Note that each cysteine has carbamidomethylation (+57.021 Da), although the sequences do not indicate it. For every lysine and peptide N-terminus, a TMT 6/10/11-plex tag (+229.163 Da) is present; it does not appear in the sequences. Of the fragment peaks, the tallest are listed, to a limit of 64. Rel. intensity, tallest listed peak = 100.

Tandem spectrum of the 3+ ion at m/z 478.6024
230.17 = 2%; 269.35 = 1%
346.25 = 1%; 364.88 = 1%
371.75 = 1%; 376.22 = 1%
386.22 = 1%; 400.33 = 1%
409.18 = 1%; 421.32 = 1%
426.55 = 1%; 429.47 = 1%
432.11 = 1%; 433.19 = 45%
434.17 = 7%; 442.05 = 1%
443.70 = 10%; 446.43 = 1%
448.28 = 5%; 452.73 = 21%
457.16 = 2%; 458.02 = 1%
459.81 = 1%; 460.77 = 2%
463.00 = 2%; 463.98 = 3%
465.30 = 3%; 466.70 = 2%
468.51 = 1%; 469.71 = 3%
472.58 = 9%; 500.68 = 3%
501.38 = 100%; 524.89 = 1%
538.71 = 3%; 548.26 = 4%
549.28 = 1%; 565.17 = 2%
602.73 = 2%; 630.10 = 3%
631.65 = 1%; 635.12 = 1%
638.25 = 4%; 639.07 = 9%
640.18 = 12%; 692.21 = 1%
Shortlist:
* RPVCGSN(deam)GK (prob. 0.99)
Elemental formula: C54[13C]8H106N16[15N]2O18S
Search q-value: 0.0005
Assigned peaks: 433.19 y2, 548.26 y3, 443.70 b6^2+, 501.38 b7^2+, 465.30 b2-H2O, 472.58 prec-H2O^3+, 434.17 y2 M+1, 549.28 y3 M+1

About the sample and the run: Origin (species): Mus musculus. Digestion enzyme: trypsin. Fragmentation by CID. Fragment m/z values are accurate only to about 0.5.